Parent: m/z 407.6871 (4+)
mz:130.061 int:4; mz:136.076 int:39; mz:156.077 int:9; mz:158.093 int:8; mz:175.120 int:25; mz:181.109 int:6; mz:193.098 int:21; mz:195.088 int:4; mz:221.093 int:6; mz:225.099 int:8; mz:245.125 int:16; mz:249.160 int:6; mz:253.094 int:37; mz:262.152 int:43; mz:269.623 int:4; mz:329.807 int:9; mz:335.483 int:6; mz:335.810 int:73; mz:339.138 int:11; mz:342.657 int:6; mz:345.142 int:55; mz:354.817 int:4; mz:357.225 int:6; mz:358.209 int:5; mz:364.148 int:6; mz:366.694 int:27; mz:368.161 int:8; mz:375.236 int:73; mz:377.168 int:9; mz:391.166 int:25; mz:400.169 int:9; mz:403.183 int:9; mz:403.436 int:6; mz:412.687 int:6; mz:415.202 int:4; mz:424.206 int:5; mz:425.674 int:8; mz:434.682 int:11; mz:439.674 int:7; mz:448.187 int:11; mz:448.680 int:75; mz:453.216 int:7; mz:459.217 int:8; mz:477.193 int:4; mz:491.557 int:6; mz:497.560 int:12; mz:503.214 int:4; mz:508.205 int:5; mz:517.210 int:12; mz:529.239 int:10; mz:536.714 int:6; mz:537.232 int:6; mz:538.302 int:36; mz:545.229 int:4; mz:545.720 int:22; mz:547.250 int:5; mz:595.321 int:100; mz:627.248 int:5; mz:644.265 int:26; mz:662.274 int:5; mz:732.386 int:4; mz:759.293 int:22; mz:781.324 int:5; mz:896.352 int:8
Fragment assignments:
175.120	y(1)+ +R
262.152	y(2)+ +S
375.236	y(3)+ +I
538.302	y(4)+ +Y
595.321	y(5)+ +G
732.386	y(6)+ +H
366.694	y(6)++
424.206	y(7)++ +D
459.217	y(11)+++
497.560	y(12)+++ +N(deam)
253.094	b(2)+ +HN(deam)
269.623	b(4)++ +ER
781.324	b(6)+ +QD
391.166	b(6)++
896.352	b(7)+ +D
448.680	b(7)++
517.210	b(8)++ +H
345.142	b(8)+++
545.720	b(9)++ +G
364.148	b(9)+++
627.248	b(10)++ +Y
158.093	y(1)-NH3+
245.125	y(2)-NH3+
357.225	y(3)-H2O+
358.209	y(3)-NH3+
415.202	y(7)-H2O++
537.232	y(9)-NH3++
439.674	b(7)-H2O++
508.205	b(8)-H2O++
536.714	b(9)-H2O++
225.099	a(2)+
403.183	precursor-H2O++++
193.098	int GY-CO
195.088	int HG
221.093	int GY
529.239	int N(deam)ERQ
136.076	imm Y
403.436	precursor-H2O++++ isotope
Top candidate: HN(deam)ERQDDHGYISR 90%
PTMs: deamidation on N2 | Elemental formula: C66H98N24O25 | Calculated monoisotopic mass: 1626.7135 Da | Precursor error: +3.6 ppm | Cleavages seen: 10 of 12 | Organism: Homo sapiens

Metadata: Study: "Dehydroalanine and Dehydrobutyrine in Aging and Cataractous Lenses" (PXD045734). In terms of species, the sample is from Homo sapiens. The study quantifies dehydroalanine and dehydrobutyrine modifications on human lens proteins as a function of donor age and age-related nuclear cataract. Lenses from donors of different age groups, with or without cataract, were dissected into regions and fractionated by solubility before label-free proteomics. Sample conditions: material: lens fiber cells; extract: urea-insoluble fraction; lens region: inner nucleus. Digest: trypsin. Spectra were acquired by HCD fragmentation; the instrument was Q Exactive.